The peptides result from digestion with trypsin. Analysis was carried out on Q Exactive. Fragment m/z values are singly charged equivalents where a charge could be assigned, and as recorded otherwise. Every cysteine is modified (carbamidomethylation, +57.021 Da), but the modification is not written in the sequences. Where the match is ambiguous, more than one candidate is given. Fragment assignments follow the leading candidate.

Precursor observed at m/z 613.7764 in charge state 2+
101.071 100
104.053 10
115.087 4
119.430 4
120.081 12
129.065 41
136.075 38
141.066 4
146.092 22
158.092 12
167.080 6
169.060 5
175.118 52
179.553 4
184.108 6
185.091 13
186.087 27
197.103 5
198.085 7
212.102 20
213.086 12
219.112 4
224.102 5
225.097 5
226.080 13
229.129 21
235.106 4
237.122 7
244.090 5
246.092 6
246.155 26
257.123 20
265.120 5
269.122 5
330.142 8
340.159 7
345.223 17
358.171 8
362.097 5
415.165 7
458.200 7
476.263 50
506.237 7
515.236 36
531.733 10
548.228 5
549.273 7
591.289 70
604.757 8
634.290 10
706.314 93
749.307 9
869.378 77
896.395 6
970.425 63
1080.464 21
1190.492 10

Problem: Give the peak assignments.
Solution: y1 +R 175.118; y2 +A 246.155; y3 +V 345.223; y4 +M 476.263; y5 +D 591.289; y6 +D 706.314; y7 +Y 869.378; y8 +T 970.425; b2 +AG 129.065; b3 +Q 257.123; b4 +T 358.171; y1-NH3 158.092; y9-H2O 1080.464; b4-H2O 340.159; a2 101.071; a3 229.129; internal GQ 186.087; internal DDM 362.097; imm(M) 104.053; imm(Y) 136.075

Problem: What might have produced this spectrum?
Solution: AGQTYDDMVAR
Chance of being right: 99%

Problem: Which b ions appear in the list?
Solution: b2, b3 and b4.